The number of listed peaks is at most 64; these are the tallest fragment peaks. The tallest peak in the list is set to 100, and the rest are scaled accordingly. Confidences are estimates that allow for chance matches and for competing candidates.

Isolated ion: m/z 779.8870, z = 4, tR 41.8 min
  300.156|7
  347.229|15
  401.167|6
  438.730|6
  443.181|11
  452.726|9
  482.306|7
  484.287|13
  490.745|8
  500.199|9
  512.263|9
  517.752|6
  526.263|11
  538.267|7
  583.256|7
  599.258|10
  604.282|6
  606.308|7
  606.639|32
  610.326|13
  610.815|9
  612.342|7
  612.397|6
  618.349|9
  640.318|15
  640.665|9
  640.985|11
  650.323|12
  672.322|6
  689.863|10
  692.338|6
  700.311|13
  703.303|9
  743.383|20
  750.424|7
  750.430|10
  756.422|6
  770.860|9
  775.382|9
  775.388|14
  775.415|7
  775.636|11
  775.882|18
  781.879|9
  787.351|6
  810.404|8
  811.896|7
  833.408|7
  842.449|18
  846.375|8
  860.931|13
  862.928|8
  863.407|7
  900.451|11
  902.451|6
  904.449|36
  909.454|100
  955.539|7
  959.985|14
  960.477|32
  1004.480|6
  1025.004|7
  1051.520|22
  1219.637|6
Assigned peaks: [(347.229, "y3 +TVK"), (484.287, "y4 +H"), (612.342, "y5 +Q"), (743.383, "y6 +M"), (842.449, "y7 +V"), (955.539, "y8 +I"), (1219.637, "y10 +YT"), (610.326, "y10(2+)"), (810.404, "y14(2+)"), (860.931, "y15(2+) +T"), (909.454, "y16(2+) +P"), (606.639, "y16(3+)"), (959.985, "y17(2+) +T"), (640.318, "y17(3+)"), (300.156, "b3 +ALD"), (833.408, "b7"), (904.449, "b8 +A"), (452.726, "b8(2+)"), (1051.520, "b9 +F"), (526.263, "b9(2+)"), (650.323, "b11(2+) +FT"), (900.451, "y16-H2O(2+)"), (1025.004, "y18-NH3(2+)"), (517.752, "b9-NH3(2+)"), (775.388, "prec-H2O(4+)"), (775.636, "prec-NH3(4+)"), (401.167, "int. EDGV"), (500.199, "int. PTEDG"), (775.882, "prec-NH3(4+) isotope")]
Candidate peptides:
  ALDNKYQAFFTPTEDGVYTIVMQHTVK	0.99
Formula: C142H214N34O43S
Precursor error: -4.4 ppm
Share of listed intensity explained: 60%
Cleavages seen: 15 of 26

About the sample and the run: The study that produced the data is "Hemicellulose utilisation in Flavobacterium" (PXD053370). Species sampled: Flavobacterium sp. F52. Experimental condition: strain: DSM2064 (UW101); material: whole cells; medium: minimal A medium with glucose. Proteolytic enzyme: trypsin. The measurements were made on Orbitrap Fusion.